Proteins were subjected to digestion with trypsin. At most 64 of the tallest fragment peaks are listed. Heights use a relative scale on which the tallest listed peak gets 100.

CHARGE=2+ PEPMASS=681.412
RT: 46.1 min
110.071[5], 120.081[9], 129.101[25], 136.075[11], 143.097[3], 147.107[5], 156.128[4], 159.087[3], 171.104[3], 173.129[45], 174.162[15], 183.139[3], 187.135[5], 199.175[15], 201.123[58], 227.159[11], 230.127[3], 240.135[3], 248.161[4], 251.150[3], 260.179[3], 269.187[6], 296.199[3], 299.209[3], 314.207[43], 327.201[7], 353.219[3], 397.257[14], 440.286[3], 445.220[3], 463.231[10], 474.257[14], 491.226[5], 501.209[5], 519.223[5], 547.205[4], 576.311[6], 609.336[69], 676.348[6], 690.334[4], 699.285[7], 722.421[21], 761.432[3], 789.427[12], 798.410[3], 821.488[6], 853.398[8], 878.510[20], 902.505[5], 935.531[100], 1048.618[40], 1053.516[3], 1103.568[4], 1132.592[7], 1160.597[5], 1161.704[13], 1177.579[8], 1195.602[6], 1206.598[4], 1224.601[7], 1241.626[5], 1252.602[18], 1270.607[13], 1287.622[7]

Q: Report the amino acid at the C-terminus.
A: Lysine [K].

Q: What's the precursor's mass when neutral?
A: That works out to 1360.809 Da: (m/z − 1.00728) × 2.

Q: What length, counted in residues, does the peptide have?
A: Residues: 13.

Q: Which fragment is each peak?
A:
110.071 imm(H)
129.101 y1-H2O
173.129 a2
201.123 b2
251.150 int(HL)
296.199 b3-H2O
314.207 b3
327.201 int(LGGV)
397.257 y3
463.231 int(IPDH)
609.336 y5
722.421 y6
821.488 y7
878.510 y8
935.531 y9
1048.618 y10
1161.704 y11

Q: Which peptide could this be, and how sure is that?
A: SILLGGVIPDHLK, 99%

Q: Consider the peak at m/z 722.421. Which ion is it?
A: m/z 722.421 is identified as y6, representing the last 6 residues (IPDHLK), charge 1+.